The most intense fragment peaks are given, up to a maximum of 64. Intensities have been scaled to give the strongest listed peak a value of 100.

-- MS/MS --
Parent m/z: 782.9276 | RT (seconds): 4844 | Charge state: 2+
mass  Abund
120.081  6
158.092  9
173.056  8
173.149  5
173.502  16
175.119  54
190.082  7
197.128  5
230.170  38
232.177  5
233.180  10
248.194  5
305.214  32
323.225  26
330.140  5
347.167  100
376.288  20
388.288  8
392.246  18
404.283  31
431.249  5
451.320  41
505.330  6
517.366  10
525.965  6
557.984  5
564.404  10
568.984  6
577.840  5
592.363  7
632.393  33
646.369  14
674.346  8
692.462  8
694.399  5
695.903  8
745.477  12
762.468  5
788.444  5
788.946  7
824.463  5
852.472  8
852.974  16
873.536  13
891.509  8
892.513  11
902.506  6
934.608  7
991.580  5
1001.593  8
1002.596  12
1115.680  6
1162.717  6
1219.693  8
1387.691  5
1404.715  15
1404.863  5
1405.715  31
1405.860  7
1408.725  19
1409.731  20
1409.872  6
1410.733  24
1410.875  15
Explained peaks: 175.119: y1 +R, 347.167: y3 +GD, 674.346: y6 +VLD, 392.246: b1 +(tmtpro)-S, 505.330: b2 +L, 592.363: b3 +S, 762.468: b5 +LG, 891.509: b6 +E, 158.092: y1-NH3, 330.140: y3-NH3, 305.214: tag ion
Suggested sequence: (tmtpro)-SLSLGEVLDGDR, probability 99%
Theoretical neutral mass: 1563.8429 Da
Intensity explained: 29%
Backbone bonds with an ion: 7 of 11
Protein: Transmembrane 9 superfamily member 1 (Tm9sf1, Q66HF2)
Position in protein: 76-87
Species: Rattus norvegicus
Likely also present: (tmtpro)-VLDLQQIK(tmtpro), charge 2, m/z 783.00; its peaks: 451.320: y1, 517.366: b2, 564.404: y2, 632.393: b3, 692.462: y3, 745.477: b4, 873.536: b5, 1001.593: b6

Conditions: Sample species: Rattus norvegicus. Recorded for this sample: material: whole brain. Proteins were proteolysed with trypsin. Precursors were fragmented using HCD; instrument: Orbitrap Fusion.